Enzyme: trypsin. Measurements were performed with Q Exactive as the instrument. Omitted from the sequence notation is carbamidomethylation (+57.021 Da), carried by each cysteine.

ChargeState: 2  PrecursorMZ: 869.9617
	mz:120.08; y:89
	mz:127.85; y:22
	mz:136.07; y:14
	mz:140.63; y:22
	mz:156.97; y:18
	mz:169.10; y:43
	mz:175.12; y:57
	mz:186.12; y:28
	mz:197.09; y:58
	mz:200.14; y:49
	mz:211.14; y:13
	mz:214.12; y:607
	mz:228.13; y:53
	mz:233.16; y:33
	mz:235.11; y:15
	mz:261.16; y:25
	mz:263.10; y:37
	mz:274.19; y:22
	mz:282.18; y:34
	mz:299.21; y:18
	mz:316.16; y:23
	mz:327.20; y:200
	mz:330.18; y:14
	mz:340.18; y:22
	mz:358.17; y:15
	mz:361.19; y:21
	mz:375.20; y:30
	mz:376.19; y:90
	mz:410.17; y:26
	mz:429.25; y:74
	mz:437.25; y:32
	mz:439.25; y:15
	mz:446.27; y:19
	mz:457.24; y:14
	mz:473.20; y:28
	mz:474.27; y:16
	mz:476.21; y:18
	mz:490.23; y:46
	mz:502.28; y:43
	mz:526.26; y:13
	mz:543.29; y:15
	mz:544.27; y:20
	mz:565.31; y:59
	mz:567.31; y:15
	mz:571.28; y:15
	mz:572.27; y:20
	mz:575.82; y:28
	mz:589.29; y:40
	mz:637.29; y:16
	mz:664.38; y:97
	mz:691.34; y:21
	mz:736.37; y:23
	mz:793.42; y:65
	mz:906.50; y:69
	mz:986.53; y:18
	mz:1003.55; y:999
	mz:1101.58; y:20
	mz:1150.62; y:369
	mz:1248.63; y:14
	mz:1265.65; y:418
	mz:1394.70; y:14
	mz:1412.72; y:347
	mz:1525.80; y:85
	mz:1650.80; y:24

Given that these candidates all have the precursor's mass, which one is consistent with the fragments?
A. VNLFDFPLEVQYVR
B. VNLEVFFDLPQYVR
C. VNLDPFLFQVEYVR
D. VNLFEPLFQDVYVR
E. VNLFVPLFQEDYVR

A, i.e. VNLFDFPLEVQYVR. Looking at matched b and y ions, we get 19 for A, 8 for B, 8 for C, 9 for D and 9 for E.

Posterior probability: 99%
Identified fragments:
120.08  Imm-F
136.07  Imm-Y
175.12  y1
186.12  a2
197.09  b2-17
200.14  NL-28 internal
211.14  PL internal
214.12  b2
228.13  NL internal
233.16  LF-28 internal
235.11  FD-28 internal
261.16  LF internal
263.10  FD internal
274.19  y2
299.21  a3
327.20  b3
340.18  PLE internal
375.20  NLF internal
376.19  LFD internal
410.17  FDF internal
437.25  y3
439.25  PLEV internal
446.27  a4
457.24  b4-17
474.27  b4
490.23  NLFD internal
502.28  y8^2
565.31  y4
567.31  PLEVQ internal
571.28  b5-18
572.27  b5-17
575.82  y9^2
589.29  b5
664.38  y5
736.37  b6
793.42  y6
906.50  y7
986.53  y8-17
1003.55  y8
1150.62  y9
1248.63  y10-17
1265.65  y10
1394.70  y11-18
1412.72  y11
1525.80  y12